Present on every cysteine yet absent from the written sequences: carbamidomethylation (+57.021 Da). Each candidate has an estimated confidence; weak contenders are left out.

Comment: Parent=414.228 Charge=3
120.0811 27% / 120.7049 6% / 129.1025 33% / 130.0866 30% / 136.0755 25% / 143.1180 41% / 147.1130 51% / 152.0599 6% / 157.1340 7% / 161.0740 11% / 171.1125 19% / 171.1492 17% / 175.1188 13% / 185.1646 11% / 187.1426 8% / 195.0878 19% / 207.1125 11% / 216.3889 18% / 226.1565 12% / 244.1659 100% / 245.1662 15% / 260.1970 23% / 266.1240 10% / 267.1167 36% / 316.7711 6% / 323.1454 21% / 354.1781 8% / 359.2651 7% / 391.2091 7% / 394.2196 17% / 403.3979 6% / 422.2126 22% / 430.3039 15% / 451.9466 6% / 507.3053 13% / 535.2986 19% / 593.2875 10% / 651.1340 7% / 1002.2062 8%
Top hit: GHAGVLLAYDPK - high, 99%
PTMs: none | Chemical formula: C57H89N15O16 | Share of listed intensity explained: 53% | Protein: ADP-ribose pyrophosphatase (nudF, B4EW36) | Position in protein: 57-68 | Observed mass: 1239.662 Da
Peak assignments:
y1-H2O: 129.10
y1-NH3: 130.09
immonium Y: 136.08
y1: 147.11
b2: 195.09
y2-H2O: 226.16
y2: 244.17
b3: 266.12
b4: 323.15
a5: 394.22
b5: 422.21
a6: 507.31
b6: 535.30
y5: 593.29

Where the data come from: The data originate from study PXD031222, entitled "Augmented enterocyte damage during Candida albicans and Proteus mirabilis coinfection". The study covers Candida albicans and Proteus mirabilis HI4320. Sample details: strain: HI4320; medium: KBM cell culture medium; treatment: none (unconditioned medium); time: 5 h. Proteolysis: trypsin. The measurements were made on Q Exactive HF.